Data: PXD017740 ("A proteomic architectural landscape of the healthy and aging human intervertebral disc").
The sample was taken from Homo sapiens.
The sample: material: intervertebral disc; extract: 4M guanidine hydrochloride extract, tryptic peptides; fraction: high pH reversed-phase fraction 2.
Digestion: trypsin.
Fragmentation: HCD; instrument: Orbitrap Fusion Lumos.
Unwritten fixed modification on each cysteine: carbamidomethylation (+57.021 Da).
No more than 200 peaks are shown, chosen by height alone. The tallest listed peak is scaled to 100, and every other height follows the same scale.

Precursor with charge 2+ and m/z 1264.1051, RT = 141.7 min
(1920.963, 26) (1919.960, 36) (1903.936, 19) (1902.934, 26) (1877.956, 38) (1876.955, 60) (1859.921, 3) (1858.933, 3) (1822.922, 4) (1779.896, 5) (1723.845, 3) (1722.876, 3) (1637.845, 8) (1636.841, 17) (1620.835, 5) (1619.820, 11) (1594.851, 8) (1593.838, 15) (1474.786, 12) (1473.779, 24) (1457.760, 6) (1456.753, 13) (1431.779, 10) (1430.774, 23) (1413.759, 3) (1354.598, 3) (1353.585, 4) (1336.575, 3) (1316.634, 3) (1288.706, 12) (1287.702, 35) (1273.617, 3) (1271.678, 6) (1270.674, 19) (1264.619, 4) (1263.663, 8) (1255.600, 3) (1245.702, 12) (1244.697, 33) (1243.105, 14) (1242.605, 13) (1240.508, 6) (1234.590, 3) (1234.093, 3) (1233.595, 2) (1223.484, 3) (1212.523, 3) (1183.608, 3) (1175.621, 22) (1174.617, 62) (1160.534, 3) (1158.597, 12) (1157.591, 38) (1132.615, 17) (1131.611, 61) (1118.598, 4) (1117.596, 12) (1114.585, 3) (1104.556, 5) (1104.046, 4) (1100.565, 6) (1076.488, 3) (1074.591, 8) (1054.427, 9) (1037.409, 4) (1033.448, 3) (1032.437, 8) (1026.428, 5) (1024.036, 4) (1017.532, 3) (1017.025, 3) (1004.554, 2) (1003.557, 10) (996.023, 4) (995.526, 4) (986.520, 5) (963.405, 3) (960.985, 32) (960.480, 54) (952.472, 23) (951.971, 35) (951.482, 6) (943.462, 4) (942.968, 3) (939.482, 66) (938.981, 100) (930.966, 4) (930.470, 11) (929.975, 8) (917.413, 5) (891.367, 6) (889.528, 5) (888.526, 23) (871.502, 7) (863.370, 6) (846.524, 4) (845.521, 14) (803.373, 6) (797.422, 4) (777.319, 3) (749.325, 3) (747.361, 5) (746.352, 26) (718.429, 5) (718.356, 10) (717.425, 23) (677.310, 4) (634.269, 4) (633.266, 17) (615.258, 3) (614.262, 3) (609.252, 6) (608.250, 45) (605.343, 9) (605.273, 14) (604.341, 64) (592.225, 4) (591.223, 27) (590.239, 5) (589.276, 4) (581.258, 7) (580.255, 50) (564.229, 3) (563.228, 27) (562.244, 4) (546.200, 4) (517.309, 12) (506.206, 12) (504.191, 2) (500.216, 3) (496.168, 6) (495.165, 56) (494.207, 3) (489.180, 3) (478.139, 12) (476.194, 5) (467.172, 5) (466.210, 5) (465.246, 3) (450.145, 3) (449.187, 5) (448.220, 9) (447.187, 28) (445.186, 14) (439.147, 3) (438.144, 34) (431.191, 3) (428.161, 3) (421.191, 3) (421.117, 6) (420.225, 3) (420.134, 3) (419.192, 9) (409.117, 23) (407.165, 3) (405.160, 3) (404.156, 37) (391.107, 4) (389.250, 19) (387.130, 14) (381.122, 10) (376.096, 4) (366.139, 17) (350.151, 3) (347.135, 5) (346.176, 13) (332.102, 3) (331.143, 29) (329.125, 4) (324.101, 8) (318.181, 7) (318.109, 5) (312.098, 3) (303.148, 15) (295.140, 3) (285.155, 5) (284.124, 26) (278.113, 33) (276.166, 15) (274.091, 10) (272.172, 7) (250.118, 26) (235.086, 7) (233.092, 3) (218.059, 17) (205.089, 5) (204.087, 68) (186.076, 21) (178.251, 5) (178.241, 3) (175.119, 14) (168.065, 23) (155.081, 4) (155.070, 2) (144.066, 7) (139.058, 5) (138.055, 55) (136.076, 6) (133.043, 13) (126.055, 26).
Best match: NYCGLPGEYWLGNDK[Carbamyl]ISQLTR
Certainty: good
Modified residues: carbamylation on K15
Calculated mass: 2526.1962 Da
Precursor mass error: -0.2 ppm
Intensity explained: 54%
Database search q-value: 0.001
Protein match: Fibrinogen beta chain (FGB, P02675)
Protein positions: 314-334
Organism: Homo sapiens
Precursor neutral mass: 2526.196 Da
Order taken from the database: N1-Y2, G7-E8
Matched peaks:
ion	m/z
y1	175.119
y2	276.166
y3	389.250
y4	517.309
y5	604.341
y6	717.425
y7	888.526
y8	1003.557
y9	1117.596
y10	1174.617
y11	1287.702
y12	1473.779
y13	1636.841
y15	1822.922
y16	1919.960
y16^2	960.480
y17^2	1017.025
b2	278.113
b3	438.144
b4	495.165
b5	608.250
b8	891.367
b9	1054.427
b10	1240.508
b11	1353.585
y7-NH3	871.502
y8-NH3	986.520
y9-NH3	1100.565
y10-NH3	1157.591
y11-NH3	1270.674
y12-NH3	1456.753
y13-NH3	1619.820
y16-NH3	1902.934
y16-H2O^2	951.482
y16-NH3^2	951.971
b3-H2O	420.134
b3-NH3	421.117
b4-NH3	478.139
b5-H2O	590.239
b5-NH3	591.223
b9-NH3	1037.409
b10-NH3	1223.484
b11-NH3	1336.575
a2	250.118
a4	467.172
a5	580.255
a8	863.370
a9	1026.428
parent-NH3^2	1255.600
int(PG)	155.081
int(CG)	218.059
int(PGE)	284.124
int(LGN)	285.155
int(YC)	324.101
int(CGL)	331.143
int(YW)	350.151
int(YCG)	381.122
int(PGEY)	447.187
int(YCGL)	494.207
int(PGEYW)	633.266
int(PGEYWL)	746.352
imm(C(cam))	133.043
imm(Y)	136.076
b3 13C	439.147
b4 13C	496.168
a5 13C	581.258
b5-NH3 13C	592.225
y5 13C	605.343
b5 13C	609.252
int(PGEYW) 13C	634.269
y6 13C	718.429
int(PGEYWL) 13C	747.361
y7 13C	889.528
y16-NH3^2 13C	952.472
y16^2 13C	960.985
y8 13C	1004.554
y17^2 13C	1017.532
y9 13C	1118.598
y10-NH3 13C	1158.597
y10 13C	1175.621
y11-NH3 13C	1271.678
y11 13C	1288.706
b11 13C	1354.598
y12-NH3 13C	1457.760
y12 13C	1474.786
y13-NH3 13C	1620.835
y13 13C	1637.845
y16-NH3 13C	1903.936
y16 13C	1920.963